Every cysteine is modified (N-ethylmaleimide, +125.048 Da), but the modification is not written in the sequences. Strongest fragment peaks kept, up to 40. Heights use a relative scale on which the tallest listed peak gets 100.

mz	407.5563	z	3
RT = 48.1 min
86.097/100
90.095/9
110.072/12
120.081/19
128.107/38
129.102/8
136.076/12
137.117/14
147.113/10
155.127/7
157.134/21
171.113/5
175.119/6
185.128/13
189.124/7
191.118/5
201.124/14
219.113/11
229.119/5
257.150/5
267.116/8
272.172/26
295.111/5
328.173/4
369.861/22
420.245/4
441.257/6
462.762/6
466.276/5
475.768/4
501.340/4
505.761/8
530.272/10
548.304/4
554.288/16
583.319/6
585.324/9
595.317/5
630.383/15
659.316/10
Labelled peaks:
155.127,y1 +K[+8.0142]
420.245,y3 +HQ
548.304,y4 +Q
505.761,y8++
554.288,y9++ +P
369.861,y9+++
137.117,y1-H2O
86.097,imm L/I
110.072,imm H
120.081,imm F
Possible identities:
1. LPTDFVQHQK[+8.0142] (confidence 80%)
Neutral mass: 1219.647 Da

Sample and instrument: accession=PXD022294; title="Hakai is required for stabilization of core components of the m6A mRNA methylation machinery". Source organism: Drosophila melanogaster. The sample: strain: S2R+; material: cells; silac mix: Hakai knockdown (heavy) vs lacZ control knockdown (light), forward. enzyme=trypsin. The peptide ions were fragmented by HCD; the mass spectrometer was Q Exactive Plus.